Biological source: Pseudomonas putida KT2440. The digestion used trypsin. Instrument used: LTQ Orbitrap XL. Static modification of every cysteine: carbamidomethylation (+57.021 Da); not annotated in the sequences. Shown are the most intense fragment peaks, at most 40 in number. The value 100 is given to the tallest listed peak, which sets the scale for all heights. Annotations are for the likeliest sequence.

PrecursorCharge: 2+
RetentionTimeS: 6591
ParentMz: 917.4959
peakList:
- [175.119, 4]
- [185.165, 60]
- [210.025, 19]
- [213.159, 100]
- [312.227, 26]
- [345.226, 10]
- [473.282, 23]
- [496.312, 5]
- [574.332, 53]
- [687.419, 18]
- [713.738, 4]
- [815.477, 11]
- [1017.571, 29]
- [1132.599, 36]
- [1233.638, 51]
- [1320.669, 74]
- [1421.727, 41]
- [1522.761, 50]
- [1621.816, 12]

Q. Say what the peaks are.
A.
175.119  y(1)
345.226  y(3)
473.282  y(5)
574.332  y(6)
687.419  y(7)
815.477  y(8)
1017.571  y(10)
1132.599  y(11)
1233.638  y(12)
1320.669  y(13)
1421.727  y(14)
1522.761  y(15)
1621.816  y(16)
213.159  b(2)
312.227  b(3)
496.312  b(5)-H2O
185.165  a(2)

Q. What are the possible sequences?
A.
- VIVTTSTDTTQITGAAVR (prob. 99%)

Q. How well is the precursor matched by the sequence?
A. Calculated m/z 917.4995 implies an error of -3.9 ppm.

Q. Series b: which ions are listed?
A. b2 and b3.

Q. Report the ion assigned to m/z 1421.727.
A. At m/z 1421.727 the ion is y(14), which denotes the last 14 residues (TSTDTTQITGAAVR), charge 1+.